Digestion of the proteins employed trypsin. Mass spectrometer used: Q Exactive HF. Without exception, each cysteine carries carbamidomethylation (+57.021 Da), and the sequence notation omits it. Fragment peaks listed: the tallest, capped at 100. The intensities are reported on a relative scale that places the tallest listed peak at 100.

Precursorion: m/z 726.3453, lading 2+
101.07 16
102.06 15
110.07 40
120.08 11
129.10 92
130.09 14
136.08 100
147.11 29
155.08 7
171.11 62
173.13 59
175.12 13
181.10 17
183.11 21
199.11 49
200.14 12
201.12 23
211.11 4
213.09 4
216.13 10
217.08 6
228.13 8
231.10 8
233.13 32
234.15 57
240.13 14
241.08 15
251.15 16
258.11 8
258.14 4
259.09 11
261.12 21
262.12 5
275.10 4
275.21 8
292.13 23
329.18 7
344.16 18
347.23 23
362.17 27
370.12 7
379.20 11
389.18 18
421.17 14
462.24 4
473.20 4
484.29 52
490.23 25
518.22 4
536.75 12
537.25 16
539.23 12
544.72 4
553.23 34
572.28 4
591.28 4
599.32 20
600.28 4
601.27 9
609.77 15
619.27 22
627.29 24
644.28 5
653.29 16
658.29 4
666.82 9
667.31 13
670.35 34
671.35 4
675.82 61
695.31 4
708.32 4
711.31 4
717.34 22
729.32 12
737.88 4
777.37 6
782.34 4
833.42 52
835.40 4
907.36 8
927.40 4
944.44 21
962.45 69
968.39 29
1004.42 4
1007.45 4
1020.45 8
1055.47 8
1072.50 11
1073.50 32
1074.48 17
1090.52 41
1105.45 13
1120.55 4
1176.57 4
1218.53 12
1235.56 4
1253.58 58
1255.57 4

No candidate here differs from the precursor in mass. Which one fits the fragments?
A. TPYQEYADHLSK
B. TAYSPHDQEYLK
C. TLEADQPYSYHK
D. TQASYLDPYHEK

A, which is TPYQEYADHLSK. For the b and y ions, the match counts are 23 for A, 3 for B, 5 for C and 3 for D.

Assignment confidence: confident
Ion assignments: 147.11 -> y1; 234.15 -> y2; 347.23 -> y3; 484.29 -> y4; 599.32 -> y5; 670.35 -> y6; 833.42 -> y7; 962.45 -> y8; 1090.52 -> y9; 1253.58 -> y10; 627.29 -> y10++; 675.82 -> y11++; 199.11 -> b2; 362.17 -> b3; 490.23 -> b4; 619.27 -> b5; 782.34 -> b6; 968.39 -> b8; 1105.45 -> b9; 553.23 -> b9++; 1218.53 -> b10; 609.77 -> b10++; 653.29 -> b11++; 129.10 -> y1-H2O; 130.09 -> y1-NH3; 216.13 -> y2-H2O; 944.44 -> y8-H2O; 1072.50 -> y9-H2O; 1073.50 -> y9-NH3; 536.75 -> y9-H2O++; 537.25 -> y9-NH3++; 1235.56 -> y10-H2O; 666.82 -> y11-H2O++; 667.31 -> y11-NH3++; 181.10 -> b2-H2O; 344.16 -> b3-H2O; 473.20 -> b4-NH3; 601.27 -> b5-H2O; 544.72 -> b9-NH3++; 644.28 -> b11-H2O++; 171.11 -> a2; 591.28 -> a5; 717.34 -> precursor-H2O++; 173.13 -> int. LS-CO; 183.11 -> int. LS-H2O; 201.12 -> int. LS; 233.13 -> int. PY-CO; 251.15 -> int. HL; 258.11 -> int. QE; 261.12 -> int. PY; 292.13 -> int. YQ; 389.18 -> int. PYQ; 421.17 -> int. YQE; 518.22 -> int. PYQE; 101.07 -> imm. Q; 102.06 -> imm. E; 110.07 -> imm. H; 136.08 -> imm. Y